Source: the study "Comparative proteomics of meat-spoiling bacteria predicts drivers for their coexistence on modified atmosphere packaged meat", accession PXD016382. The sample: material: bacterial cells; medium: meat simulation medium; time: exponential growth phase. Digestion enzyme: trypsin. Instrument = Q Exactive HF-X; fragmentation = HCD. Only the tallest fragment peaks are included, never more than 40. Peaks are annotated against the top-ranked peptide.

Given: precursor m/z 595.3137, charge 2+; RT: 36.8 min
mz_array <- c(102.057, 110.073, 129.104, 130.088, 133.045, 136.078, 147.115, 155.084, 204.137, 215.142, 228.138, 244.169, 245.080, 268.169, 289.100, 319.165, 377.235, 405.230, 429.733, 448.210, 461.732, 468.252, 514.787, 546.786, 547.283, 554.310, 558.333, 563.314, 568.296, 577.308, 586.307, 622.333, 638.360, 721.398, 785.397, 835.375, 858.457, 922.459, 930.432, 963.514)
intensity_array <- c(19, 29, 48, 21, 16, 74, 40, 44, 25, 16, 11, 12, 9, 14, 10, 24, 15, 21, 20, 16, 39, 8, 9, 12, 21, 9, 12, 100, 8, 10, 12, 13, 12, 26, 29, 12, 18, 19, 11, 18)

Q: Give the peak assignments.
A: 147.12 y1 +K | 622.33 y6 | 785.40 y7 +Y | 922.46 y8 +H | 461.73 y8++ | 546.79 y10++ +GI | 155.08 b2 +PG | 268.17 b3 +I | 405.23 b4 +H | 568.30 b5 +Y | 930.43 b9 | 129.10 y1-H2O | 130.09 y1-NH3 | 558.33 y6-CH4SO | 721.40 y7-CH4SO | 858.46 y8-CH4SO | 429.73 y8-CH4SO++ | 514.79 y10-CH4SO++ | 377.24 a4 | 563.31 precursor-CH4SO++ | 586.31 precursor-H2O++ | 228.14 internal GGI | 110.07 immonium H | 136.08 immonium Y

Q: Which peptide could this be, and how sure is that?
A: PGIHYTM[Oxidation]GGIK
Confidence in the match: almost certain, 99%
Competing matches: -

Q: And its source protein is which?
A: Flavocytochrome c (RAK27_07835, A0AAW9K2B2, Carnobacterium maltaromaticum), residues 439 to 449.